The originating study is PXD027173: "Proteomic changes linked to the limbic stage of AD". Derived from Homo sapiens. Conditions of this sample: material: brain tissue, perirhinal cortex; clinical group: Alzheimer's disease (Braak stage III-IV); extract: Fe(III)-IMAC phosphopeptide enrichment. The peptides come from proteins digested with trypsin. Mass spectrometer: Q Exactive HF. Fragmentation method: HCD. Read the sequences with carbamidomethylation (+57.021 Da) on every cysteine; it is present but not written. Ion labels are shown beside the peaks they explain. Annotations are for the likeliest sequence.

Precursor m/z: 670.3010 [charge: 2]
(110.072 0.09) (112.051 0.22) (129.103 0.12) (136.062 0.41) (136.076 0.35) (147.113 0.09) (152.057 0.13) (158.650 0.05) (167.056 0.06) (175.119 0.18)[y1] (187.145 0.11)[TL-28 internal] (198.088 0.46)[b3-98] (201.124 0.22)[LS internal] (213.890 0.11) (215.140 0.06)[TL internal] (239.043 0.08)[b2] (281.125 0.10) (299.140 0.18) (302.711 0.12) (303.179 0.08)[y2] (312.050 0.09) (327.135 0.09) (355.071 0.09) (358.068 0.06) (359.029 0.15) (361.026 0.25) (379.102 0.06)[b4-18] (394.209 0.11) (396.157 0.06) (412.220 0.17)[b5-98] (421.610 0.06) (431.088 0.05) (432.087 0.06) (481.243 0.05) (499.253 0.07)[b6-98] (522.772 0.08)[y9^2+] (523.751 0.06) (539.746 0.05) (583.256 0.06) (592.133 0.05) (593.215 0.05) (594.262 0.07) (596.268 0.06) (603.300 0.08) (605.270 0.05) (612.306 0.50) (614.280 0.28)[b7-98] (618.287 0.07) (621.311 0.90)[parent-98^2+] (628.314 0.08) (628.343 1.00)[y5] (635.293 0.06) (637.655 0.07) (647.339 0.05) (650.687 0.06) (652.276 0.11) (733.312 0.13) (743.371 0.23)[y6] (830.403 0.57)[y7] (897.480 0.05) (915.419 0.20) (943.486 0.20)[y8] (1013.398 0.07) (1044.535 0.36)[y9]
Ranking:
1) T(+79.97)GGTLSDPEVQR [0.99]
Modified residues: phosphorylation on T1; Intensity explained: 50%; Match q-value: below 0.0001; Protein match: DENN domain-containing protein 1A (DENND1A, Q8TEH3); Position in protein: 24-35; Precursor neutral mass: 1338.587 Da; Residues the ladder does not order: T1-G2, P8-V10